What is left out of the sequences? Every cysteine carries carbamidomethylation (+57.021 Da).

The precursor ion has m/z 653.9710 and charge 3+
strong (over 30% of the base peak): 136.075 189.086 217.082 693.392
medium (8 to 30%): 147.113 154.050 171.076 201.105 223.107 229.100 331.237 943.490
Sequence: SEPMLNDTESYFNTAIK
Conf.: 90%
Runners-up: none
PTMs: none
Formula: C85H130N20O31S
Monoisotopic mass: 1958.8932 Da
Bonds covered: 5 of 16
Protein match: Maltose operon periplasmic protein (malM, P03841)
Protein's organism: Escherichia coli
Observed mass: 1958.891 Da
Residues the ladder does not order: S1-E2, P3-E9, S10-Y11, F12-T14, A15-I16
Peak identities: Y immonium (136.075) | y1 (147.113) | a2 (189.086) | int(PM-CO) (201.105) | b2 (217.082) | int(PM) (229.100) | y3 (331.237) | y6 (693.392) | y8 (943.490)

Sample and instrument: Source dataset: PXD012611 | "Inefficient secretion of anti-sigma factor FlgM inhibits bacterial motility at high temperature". The biological material was derived from Escherichia coli. SLS lysis with heat and sonication, reduction, alkylation, trypsin digestion, C18 cleanup; pooled peptides split into 6 high-pH fractions for library; nanoLC C18 on Q Exactive Plus, DDA top10 for library, DIA 19 windows for samples. Experimental condition: run type: fraction series; material: cells; pool: peptides of all growth temperatures (37°C and 42°C); extract: high pH reversed-phase peptide fraction. Proteolysis was carried out with trypsin.